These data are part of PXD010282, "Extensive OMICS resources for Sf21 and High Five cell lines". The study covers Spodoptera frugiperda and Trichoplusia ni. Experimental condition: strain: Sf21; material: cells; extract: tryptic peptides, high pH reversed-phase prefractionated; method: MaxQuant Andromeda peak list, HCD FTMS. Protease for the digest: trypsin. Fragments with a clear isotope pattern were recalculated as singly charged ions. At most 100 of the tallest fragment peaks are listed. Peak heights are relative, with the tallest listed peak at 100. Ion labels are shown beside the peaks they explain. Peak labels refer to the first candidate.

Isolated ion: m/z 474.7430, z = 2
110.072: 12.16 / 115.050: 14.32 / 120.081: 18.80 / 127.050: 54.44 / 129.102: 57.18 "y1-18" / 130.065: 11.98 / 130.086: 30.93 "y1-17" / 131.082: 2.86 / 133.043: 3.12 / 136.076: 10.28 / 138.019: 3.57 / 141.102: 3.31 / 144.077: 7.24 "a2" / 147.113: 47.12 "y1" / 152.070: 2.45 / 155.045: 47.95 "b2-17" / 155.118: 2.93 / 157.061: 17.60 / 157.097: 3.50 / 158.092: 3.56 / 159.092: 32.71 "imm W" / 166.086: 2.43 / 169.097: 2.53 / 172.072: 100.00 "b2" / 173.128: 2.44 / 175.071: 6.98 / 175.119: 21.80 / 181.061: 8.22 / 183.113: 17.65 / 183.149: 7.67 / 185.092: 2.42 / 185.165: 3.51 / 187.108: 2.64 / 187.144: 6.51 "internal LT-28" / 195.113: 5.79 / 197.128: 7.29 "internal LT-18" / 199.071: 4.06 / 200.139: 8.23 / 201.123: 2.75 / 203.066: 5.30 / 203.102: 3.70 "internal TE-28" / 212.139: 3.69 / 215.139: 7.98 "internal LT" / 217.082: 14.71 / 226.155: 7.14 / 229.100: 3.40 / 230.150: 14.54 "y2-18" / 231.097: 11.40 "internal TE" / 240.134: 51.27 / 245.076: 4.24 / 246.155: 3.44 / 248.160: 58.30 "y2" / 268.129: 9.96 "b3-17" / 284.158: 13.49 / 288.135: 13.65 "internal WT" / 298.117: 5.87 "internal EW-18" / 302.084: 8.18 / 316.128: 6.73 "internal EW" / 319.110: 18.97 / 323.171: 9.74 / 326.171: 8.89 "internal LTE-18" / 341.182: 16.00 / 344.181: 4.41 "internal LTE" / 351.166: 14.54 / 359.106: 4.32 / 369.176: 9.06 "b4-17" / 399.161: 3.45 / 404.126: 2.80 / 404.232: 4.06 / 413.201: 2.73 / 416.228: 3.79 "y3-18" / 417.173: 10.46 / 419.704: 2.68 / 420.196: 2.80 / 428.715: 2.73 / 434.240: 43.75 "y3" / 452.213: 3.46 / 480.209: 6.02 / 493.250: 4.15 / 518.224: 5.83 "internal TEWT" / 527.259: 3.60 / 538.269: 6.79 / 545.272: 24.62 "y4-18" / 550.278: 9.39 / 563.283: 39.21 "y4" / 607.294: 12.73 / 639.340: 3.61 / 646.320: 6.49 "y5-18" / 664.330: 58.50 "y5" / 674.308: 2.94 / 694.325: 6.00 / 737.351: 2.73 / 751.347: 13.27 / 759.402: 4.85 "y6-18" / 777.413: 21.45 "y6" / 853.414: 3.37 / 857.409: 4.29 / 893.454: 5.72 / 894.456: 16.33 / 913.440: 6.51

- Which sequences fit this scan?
  GNLTEWTK
Confidence in the match: near certain, 99%

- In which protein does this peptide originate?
  Poly [ADP-ribose] polymerase (LOC118261863, A0A9R0CTH1, Spodoptera frugiperda), residues 314 to 321; it is shared, with other genes numbering 1.